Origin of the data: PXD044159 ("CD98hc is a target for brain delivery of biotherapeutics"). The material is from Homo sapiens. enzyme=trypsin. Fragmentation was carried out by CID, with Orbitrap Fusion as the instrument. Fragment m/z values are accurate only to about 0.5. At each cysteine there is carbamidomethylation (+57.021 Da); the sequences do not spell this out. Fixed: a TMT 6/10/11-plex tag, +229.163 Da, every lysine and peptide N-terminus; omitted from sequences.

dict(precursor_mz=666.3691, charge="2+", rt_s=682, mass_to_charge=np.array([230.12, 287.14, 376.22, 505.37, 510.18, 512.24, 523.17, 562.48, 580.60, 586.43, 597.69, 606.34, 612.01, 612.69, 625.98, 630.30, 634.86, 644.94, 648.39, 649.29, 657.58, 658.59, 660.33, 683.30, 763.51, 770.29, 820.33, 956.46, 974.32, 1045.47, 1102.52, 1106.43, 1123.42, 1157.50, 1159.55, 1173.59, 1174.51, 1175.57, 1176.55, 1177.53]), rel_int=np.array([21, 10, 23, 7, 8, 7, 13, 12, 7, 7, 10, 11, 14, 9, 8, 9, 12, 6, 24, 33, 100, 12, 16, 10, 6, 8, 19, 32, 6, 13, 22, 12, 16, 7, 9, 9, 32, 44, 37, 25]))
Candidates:
1) GPQGNSGEK (secure, 99%)
Modified residues: only the fixed ones
Elemental formula: C50[13C]8H96N14[15N]2O19
Theoretical neutral mass: 1330.7247 Da
Precursor mass error: -0.8 ppm
Bond coverage: 7 of 8
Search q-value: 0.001
Species: Homo sapiens
Observed mass: 1330.724 Da
Ion assignments: 287.14: b1; 376.22: y1; 505.37: y2; 512.24: b3; 523.17: y8 2+; 562.48: y3; 649.29: y4; 657.58: precursor-H2O 2+; 683.30: b5; 763.51: y5; 770.29: b6; 820.33: y6; 956.46: b8; 1045.47: y8